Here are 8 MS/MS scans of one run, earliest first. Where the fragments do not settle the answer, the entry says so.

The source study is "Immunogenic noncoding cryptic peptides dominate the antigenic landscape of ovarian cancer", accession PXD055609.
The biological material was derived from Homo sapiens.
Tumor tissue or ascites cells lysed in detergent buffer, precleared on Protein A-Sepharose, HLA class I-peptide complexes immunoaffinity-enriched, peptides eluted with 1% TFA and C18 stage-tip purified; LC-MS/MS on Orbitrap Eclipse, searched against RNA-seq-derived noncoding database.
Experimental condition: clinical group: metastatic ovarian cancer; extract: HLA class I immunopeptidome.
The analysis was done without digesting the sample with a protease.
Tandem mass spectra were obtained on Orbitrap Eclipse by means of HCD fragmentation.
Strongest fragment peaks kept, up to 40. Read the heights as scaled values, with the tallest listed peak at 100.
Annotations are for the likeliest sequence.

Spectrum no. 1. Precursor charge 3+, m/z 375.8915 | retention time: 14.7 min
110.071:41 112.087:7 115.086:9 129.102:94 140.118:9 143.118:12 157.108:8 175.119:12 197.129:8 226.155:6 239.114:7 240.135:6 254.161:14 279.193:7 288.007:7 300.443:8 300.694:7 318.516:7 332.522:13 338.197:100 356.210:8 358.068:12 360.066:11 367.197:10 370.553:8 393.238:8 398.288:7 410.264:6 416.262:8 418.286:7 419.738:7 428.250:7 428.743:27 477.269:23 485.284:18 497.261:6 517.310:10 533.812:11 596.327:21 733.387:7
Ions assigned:
416.262,y3
517.310,y4
485.284,y8²⁺
254.161,b2
410.264,b3
419.738,b7²⁺
393.238,b3-NH3
112.087,immonium R-NH3
Leading candidate: RPRQATQRL (0.90)

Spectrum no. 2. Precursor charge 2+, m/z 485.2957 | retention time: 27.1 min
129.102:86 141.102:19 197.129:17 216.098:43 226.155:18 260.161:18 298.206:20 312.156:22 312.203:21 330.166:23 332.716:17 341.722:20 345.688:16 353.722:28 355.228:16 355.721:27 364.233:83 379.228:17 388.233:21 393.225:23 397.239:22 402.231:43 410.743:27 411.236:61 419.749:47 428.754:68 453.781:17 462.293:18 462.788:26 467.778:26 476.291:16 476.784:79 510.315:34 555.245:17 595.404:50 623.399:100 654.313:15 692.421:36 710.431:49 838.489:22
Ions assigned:
260.161,y2
510.315,b5
623.399,b6
312.203,b6²⁺
710.431,b7
355.721,b7²⁺
838.489,b8
419.749,b8²⁺
330.166,y3-NH3
692.421,b7-H2O
410.743,b8-H2O²⁺
411.236,b8-NH3²⁺
595.404,a6
476.291,parent-H2O²⁺
476.784,parent-NH3²⁺
216.098,int. SQ
Leading candidate: GPRKALSQL (0.99)

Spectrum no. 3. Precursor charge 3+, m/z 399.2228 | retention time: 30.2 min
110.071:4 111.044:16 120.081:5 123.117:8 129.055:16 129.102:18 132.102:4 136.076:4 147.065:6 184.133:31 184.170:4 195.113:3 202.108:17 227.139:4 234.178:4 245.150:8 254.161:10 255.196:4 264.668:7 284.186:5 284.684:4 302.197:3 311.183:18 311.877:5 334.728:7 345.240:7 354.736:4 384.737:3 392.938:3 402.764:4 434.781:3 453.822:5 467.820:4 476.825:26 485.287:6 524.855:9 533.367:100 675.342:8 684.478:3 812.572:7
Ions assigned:
132.102,y1
675.342,y6
254.161,b2
311.183,b3
Leading candidate: RPGPIGNERSL (0.90)

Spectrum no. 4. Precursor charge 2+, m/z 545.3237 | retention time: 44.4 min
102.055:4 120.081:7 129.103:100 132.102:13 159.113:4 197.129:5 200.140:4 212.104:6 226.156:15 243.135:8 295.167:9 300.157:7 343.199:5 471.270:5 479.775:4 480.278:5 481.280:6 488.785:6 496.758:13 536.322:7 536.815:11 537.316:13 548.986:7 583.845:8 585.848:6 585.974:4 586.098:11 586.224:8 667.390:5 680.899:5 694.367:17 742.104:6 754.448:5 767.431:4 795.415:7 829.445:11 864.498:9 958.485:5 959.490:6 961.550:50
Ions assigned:
132.102,y1
295.167,y2
864.498,y7
961.550,y8
481.280,y8²⁺
226.156,b2
479.775,b8²⁺
471.270,b8-NH3²⁺
536.322,parent-H2O²⁺
536.815,parent-NH3²⁺
667.390,int. PNLRSV
480.278,b8²⁺+i
537.316,parent-NH3²⁺+i
Leading candidate: KPNLRSVYL (0.98)

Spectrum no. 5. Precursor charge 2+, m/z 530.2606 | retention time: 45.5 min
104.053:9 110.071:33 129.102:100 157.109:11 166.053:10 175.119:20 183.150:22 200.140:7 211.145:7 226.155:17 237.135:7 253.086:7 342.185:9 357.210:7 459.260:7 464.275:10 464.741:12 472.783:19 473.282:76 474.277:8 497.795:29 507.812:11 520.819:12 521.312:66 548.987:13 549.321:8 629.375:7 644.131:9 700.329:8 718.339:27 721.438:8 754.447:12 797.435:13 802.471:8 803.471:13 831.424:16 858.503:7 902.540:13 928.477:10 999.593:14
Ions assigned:
718.339,y7
831.424,y8
928.477,y9
464.741,y9²⁺
342.185,b3
700.329,y7-H2O
104.053,immonium M
110.071,immonium H
Leading candidate: MPLSTSSHSL (0.90)

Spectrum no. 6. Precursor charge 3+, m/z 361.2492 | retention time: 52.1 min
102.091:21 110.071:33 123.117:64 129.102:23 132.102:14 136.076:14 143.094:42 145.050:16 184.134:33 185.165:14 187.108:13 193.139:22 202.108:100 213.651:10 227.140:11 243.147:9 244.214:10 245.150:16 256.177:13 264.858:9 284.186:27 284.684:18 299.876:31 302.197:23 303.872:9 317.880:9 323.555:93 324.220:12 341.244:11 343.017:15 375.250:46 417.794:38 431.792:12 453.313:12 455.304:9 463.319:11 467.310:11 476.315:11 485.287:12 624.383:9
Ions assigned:
132.102,y1
463.319,y8²⁺
213.651,b3²⁺
455.304,y4-NH3
375.250,b6-NH3²⁺
431.792,b7-NH3²⁺
467.310,b8-NH3²⁺
Leading candidate: RLRALRLAL (0.35) / RLRLARLAL (0.25)
Different peptides fit this precursor.

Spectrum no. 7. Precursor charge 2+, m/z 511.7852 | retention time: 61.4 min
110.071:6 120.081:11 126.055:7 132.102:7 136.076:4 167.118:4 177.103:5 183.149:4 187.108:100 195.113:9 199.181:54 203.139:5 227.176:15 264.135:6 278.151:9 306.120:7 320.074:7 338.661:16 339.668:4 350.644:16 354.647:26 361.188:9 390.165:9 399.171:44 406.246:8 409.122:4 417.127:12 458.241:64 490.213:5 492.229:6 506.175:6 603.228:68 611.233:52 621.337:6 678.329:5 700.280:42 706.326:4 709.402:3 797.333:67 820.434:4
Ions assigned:
132.102,y1
203.139,y2
621.337,b6
820.434,b8
Leading candidate: APLPQNAQAL (0.90)

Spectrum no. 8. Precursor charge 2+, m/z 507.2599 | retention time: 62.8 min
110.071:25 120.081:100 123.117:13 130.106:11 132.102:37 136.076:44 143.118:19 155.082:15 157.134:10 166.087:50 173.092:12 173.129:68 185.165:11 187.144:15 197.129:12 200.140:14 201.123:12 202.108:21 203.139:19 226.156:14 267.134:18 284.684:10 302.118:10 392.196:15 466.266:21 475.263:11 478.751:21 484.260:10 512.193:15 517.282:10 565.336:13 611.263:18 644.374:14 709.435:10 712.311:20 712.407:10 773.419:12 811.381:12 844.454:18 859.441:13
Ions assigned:
166.087,y1
267.134,y2
466.266,y4
565.336,y5
712.407,y6
859.441,y7
478.751,y8²⁺
155.082,b2
302.118,b3
484.260,b5-CH4SO
475.263,parent-CH4SO²⁺
120.081,immonium F
Leading candidate: GPM(ox)FVKATF (0.99)